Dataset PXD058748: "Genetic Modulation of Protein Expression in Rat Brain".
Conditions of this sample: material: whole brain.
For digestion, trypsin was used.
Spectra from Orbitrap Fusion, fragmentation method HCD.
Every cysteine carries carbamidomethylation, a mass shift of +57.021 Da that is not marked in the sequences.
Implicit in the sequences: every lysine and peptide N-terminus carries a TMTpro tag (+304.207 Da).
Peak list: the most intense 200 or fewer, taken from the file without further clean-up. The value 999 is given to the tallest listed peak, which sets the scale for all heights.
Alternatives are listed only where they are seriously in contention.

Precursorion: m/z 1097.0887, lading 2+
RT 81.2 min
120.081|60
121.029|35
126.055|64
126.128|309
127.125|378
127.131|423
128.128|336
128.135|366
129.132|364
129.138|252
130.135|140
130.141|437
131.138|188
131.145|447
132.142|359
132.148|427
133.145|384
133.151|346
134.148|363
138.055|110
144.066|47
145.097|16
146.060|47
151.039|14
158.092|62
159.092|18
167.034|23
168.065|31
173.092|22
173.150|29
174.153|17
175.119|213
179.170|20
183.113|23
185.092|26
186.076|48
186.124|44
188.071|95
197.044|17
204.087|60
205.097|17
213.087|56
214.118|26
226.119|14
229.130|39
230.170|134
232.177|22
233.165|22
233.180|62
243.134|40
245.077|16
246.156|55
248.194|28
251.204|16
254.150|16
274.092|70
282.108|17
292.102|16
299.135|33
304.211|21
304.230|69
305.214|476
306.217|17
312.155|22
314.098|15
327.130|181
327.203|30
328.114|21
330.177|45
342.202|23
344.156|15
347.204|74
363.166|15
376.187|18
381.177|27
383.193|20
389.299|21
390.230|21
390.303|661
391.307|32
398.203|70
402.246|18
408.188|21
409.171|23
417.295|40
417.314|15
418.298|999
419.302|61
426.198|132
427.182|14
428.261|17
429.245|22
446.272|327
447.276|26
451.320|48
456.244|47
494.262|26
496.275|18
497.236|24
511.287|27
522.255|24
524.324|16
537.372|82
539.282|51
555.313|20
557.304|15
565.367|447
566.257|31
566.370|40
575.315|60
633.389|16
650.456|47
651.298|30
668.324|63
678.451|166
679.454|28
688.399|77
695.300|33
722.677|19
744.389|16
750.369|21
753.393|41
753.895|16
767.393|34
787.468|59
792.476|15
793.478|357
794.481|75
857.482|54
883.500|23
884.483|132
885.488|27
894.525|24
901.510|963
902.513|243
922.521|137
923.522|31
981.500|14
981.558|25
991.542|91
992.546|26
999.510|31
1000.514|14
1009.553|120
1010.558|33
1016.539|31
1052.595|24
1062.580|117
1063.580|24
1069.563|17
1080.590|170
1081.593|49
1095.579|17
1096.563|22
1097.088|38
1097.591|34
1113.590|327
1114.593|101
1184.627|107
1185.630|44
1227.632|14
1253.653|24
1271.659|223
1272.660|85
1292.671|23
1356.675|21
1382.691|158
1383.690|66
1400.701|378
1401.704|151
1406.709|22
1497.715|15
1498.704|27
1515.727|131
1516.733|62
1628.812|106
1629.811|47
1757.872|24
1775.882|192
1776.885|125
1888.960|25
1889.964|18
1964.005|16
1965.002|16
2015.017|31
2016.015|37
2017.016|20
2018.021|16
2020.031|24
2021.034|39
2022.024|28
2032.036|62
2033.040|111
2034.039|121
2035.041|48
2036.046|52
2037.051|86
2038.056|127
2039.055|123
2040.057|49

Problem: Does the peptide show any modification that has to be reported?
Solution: None.

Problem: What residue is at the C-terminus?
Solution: Arginine (R)

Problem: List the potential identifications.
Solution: IFLDESAPDNVLEVTAR (0.99)

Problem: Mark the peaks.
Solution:
immonium F: 120.081
reporter: 126.128
reporter: 127.125
reporter: 127.131
reporter: 128.128
reporter: 128.135
reporter: 129.132
reporter: 129.138
reporter: 130.135
reporter: 130.141
reporter: 131.138
reporter: 131.145
reporter: 132.142
reporter: 132.148
reporter: 133.145
reporter: 133.151
reporter: 134.148
int TA-CO: 145.097
y1-NH3+: 158.092
int TA: 173.092
y1+: 175.119
int PD-CO: 185.092
int NV-CO: 186.124
int PD: 213.087
int NV: 214.118
y2-NH3+: 229.130
int LE: 243.134
int DE: 245.077
y2+: 246.156
intact tag: 305.214
intact tag 13C: 306.217
int PDN: 327.130
int NVL: 327.203
y3-NH3+: 330.177
int VLE: 342.202
y3+: 347.204
int FLD: 376.187
a1+: 390.303
a1+ 13C: 391.307
b1+: 418.298
b1+ 13C: 419.302
int PDNV: 426.198
y4-H2O+: 428.261
y4-NH3+: 429.245
y4+: 446.272
y4+ 13C: 447.276
int NVLE: 456.244
a2+: 537.372
int PDNVL: 539.282
y10++: 557.304
b2+: 565.367
b2+ 13C: 566.370
y5+: 575.315
a3+: 650.456
int PDNVLE: 668.324
b3+: 678.451
b3+ 13C: 679.454
y6+: 688.399
y7+: 787.468
b4+: 793.478
b4+ 13C: 794.481
y8-H2O+: 883.500
y8-NH3+: 884.483
y8-NH3+ 13C: 885.488
a5+: 894.525
y8+: 901.510
y8+ 13C: 902.513
b5+: 922.521
b5+ 13C: 923.522
a6+: 981.558
b6-H2O+: 991.542
b6-H2O+ 13C: 992.546
y9-NH3+: 999.510
y9-NH3+ 13C: 1000.514
b6+: 1009.553
b6+ 13C: 1010.558
y9+: 1016.539
a7+: 1052.595
b7-H2O+: 1062.580
b7-H2O+ 13C: 1063.580
b7+: 1080.590
b7+ 13C: 1081.593
p++: 1097.088
p++ 13C: 1097.591
y10+: 1113.590
y10+ 13C: 1114.593
y11+: 1184.627
y11+ 13C: 1185.630
y12-H2O+: 1253.653
y12+: 1271.659
y12+ 13C: 1272.660
b9+: 1292.671
y13-H2O+: 1382.691
y13-H2O+ 13C: 1383.690
y13+: 1400.701
y13+ 13C: 1401.704
b10+: 1406.709
y14-H2O+: 1497.715
y14-NH3+: 1498.704
y14+: 1515.727
y14+ 13C: 1516.733
y15+: 1628.812
y15+ 13C: 1629.811
y16-H2O+: 1757.872
y16+: 1775.882
y16+ 13C: 1776.885

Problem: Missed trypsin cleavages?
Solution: Missed cleavages: none.